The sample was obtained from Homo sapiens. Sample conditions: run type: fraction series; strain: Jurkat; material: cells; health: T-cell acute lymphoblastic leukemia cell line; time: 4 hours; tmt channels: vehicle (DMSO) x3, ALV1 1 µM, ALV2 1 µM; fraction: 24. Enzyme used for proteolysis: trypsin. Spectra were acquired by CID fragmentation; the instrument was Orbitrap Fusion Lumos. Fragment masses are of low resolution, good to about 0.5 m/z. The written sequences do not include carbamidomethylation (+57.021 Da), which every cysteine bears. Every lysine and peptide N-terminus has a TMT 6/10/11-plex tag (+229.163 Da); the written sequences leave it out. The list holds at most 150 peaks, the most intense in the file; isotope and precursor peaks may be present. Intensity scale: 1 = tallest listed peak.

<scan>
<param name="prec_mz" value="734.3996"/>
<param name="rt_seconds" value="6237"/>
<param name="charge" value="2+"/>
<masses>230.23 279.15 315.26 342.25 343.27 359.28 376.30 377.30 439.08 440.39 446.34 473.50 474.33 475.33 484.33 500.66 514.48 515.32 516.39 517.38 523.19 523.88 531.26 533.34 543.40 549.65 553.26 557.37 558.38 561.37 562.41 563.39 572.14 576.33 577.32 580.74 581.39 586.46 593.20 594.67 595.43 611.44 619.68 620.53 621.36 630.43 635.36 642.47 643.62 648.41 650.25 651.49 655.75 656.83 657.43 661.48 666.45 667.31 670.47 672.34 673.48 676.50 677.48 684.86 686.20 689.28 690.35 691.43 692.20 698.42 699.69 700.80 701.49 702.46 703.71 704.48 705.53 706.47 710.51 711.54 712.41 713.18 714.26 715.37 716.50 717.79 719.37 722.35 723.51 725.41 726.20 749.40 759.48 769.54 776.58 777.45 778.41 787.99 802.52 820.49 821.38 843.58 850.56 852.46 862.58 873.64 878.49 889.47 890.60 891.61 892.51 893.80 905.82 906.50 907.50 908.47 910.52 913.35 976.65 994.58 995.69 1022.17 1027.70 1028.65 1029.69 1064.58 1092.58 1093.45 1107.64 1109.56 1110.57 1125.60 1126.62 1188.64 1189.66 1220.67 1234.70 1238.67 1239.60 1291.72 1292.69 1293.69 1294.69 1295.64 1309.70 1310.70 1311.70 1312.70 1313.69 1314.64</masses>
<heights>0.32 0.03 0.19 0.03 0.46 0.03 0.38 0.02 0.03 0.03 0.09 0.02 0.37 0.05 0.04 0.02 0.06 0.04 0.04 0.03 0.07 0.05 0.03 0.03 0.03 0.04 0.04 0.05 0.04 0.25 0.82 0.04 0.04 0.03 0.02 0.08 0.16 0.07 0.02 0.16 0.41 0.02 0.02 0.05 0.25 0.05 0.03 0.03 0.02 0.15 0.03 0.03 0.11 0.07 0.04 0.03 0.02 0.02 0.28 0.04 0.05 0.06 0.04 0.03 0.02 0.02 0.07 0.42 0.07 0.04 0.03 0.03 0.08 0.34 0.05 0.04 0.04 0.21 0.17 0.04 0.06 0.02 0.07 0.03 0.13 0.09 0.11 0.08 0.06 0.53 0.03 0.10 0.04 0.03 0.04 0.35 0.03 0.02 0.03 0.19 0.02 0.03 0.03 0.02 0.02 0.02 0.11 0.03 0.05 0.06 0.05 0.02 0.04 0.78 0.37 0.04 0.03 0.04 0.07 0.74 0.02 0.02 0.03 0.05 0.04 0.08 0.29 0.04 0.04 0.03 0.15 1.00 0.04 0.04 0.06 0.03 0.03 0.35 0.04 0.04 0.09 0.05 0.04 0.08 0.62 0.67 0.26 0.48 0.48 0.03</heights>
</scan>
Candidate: LMSSEEWK
Conf.: 0.99
Not ruled out: none
Calculated mass: 1466.7845 Da; Precursor error: +0.1 ppm; Intensity explained: 46%; From protein: Unconventional myosin-VIIb (MYO7B, Q6PIF6); Position in protein: 1968-1975; Protein's organism: Homo sapiens; Observed mass: 1466.785 Da; Stretches of unproven order: none
Fragment annotation: 1125.60 = y(7), 562.41 = y(2), 906.50 = b(6), 994.58 = y(6), 725.41 = precursor-H2O++, 343.27 = b(1), 691.43 = y(3), 376.30 = y(1), 907.50 = y(5), 474.33 = b(2), 777.45 = b(5), 1092.58 = b(7), 561.37 = b(3), 315.26 = a(1), 820.49 = y(4), 648.41 = b(4), 878.49 = a(6), 749.40 = a(5), 446.34 = a(2), 673.48 = y(3)-H2O, 630.43 = b(4)-H2O, 475.33 = b(2) isotope, 759.48 = b(5)-H2O, 908.47 = y(5) isotope, 1093.45 = b(7) isotope, 1126.62 = y(7) isotope, 543.40 = b(3)-H2O, 533.34 = a(3), 802.52 = y(4)-H2O, 778.41 = b(5) isotope, 359.28 = y(1)-NH3, 377.30 = y(1) isotope, 821.38 = y(4) isotope, 995.69 = y(6) isotope